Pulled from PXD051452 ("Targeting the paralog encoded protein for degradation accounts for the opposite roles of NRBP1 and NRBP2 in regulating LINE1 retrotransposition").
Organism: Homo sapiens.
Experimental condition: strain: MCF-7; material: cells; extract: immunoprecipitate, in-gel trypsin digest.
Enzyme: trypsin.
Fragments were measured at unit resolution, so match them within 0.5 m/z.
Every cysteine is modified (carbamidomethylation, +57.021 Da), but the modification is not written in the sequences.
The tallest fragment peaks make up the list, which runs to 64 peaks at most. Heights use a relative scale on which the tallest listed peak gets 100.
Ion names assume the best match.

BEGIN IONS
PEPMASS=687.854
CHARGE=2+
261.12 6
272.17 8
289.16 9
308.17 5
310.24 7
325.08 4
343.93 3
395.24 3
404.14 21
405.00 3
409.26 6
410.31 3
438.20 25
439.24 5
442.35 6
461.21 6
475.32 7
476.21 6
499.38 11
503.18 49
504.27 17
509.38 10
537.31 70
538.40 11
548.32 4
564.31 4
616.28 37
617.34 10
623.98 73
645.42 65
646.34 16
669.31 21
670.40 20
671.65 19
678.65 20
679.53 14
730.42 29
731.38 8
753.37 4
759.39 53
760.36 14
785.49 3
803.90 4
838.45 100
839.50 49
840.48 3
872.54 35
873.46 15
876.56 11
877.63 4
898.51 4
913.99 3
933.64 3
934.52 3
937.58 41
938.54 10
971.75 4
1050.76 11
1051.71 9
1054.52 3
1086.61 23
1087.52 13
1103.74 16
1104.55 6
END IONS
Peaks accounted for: 645.42 is y6+, 759.39 is y7+, 503.18 is b4+, 616.28 is b5+, 872.54 is y8+, 730.42 is b6+, 1086.61 is y10+, 404.14 is b3+ or y3+, 678.65 is prec-H2O++, 504.27 is b4+ isotope, 646.34 is y6+ isotope, 873.46 is y8+ isotope, 760.36 is y7+ isotope, 1087.52 is y10+ isotope, 617.34 is b5+ isotope, 289.16 is b2+, 731.38 is b6+ isotope, 475.32 is a4+, 261.12 is a2+, 461.21 is y4+, 548.32 is y5+, 1054.52 is b10-H2O+
Rank 1: [Delta:H(2)C(2)]-YVDVLNPSGTQR (confidence 85%); else something unlisted (confidence 15%)
Modifications: an acetaldehyde adduct on the N-terminus
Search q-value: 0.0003
From protein: Protein transport protein Sec16A (SEC16A, O15027)
Residues: 2193-2204
Observed mass: 1373.693 Da
Stretches of unproven order: Y1-V2, D3-V4, G9-R12